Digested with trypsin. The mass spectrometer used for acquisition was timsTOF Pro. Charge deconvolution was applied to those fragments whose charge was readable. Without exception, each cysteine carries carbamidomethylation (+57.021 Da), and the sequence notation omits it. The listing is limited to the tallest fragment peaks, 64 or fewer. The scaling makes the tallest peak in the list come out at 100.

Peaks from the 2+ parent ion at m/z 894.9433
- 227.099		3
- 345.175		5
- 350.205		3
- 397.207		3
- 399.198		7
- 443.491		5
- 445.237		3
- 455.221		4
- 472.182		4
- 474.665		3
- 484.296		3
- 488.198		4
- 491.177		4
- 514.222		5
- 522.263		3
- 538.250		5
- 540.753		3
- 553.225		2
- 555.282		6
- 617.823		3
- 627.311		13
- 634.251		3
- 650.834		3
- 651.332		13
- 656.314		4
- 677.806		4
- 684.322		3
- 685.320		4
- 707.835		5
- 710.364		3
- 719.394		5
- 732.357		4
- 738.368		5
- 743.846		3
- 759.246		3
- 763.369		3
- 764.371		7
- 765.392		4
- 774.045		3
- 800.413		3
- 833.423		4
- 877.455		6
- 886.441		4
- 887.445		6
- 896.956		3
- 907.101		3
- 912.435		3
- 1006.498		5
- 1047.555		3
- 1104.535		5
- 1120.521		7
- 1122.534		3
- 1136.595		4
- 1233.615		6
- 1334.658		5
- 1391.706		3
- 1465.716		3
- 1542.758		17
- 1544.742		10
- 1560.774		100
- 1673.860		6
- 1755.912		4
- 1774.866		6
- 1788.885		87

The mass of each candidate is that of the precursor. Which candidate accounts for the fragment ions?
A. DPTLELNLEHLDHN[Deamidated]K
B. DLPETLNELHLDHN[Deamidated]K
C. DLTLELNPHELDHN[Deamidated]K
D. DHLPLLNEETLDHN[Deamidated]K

B
How many b and y ions match? 9 for A, 14 for B, 6 for C and 5 for D.

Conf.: 85%
Annotation:
mz,ion
399.198,y3
455.221,b4
514.222,y4
538.250,b5-H2O
555.282,internal PETLN
627.311,y5
651.332,b6-H2O
684.322,internal PETLNE
732.357,y12^2+
764.371,y6
765.392,b7-H2O
877.455,y7
886.441,prec-NH3^2+
912.435,b8
1006.498,y8
1120.521,y9
1233.615,y10
1334.658,y11
1542.758,y13-H2O
1560.774,y13
1673.860,y14
1788.885,prec